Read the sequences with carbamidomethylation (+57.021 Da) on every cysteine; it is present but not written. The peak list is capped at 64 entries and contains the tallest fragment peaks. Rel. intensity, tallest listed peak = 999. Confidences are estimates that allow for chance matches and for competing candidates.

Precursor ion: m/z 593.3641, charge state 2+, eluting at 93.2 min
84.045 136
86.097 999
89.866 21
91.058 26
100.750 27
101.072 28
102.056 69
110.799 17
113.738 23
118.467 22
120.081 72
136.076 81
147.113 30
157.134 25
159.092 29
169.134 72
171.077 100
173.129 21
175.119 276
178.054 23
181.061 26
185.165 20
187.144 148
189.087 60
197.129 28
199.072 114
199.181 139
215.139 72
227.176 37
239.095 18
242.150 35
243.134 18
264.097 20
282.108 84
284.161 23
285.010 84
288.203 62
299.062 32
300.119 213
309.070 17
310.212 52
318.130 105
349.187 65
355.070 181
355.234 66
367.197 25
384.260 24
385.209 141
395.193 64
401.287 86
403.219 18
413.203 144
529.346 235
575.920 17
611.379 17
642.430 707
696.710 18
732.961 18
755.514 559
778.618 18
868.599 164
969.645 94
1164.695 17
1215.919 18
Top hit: ESTLILQLLR (confidence 99%)
Modified residues: none
Matched intensity: 74%
Bond coverage: 8 of 9
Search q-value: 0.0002
Order not fixed by the main ion series: E1-S2
What each peak is:
84.045 136 E-H2O immonium
86.097 999 L/I immonium
89.866 21 ?
91.058 26 ?
100.750 27 ?
101.072 28 Q immonium
102.056 69 a1
110.799 17 ?
113.738 23 ?
118.467 22 ?
120.081 72 ?
136.076 81 ?
147.113 30 ?
157.134 25 ?
159.092 29 ?
169.134 72 ?
171.077 100 ?
173.129 21 ?
175.119 276 y1
178.054 23 ?
181.061 26 ?
185.165 20 ?
187.144 148 int(TL-CO)
189.087 60 a2
197.129 28 int(TL-H2O)
199.072 114 b2-H2O
199.181 139 int(LI-CO)
215.139 72 int(TL)
227.176 37 int(LI)
239.095 18 ?
242.150 35 int(LQ)
243.134 18 ?
264.097 20 ?
282.108 84 ?
284.161 23 ?
285.010 84 ?
288.203 62 y2
299.062 32 ?
300.119 213 b3-H2O
309.070 17 ?
310.212 52 ?
318.130 105 b3
349.187 65 ?
355.070 181 ?
355.234 66 int(ILQ)
367.197 25 ?
384.260 24 y3-NH3
385.209 141 ?
395.193 64 ?
401.287 86 y3
403.219 18 ?
413.203 144 b4-H2O
529.346 235 y4
575.920 17 ?
611.379 17 ?
642.430 707 y5
696.710 18 ?
732.961 18 ?
755.514 559 y6
778.618 18 ?
868.599 164 y7
969.645 94 y8
1164.695 17 ?
1215.919 18 ?

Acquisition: Peptides were generated by digestion with trypsin. Note that the instrument was Q Exactive.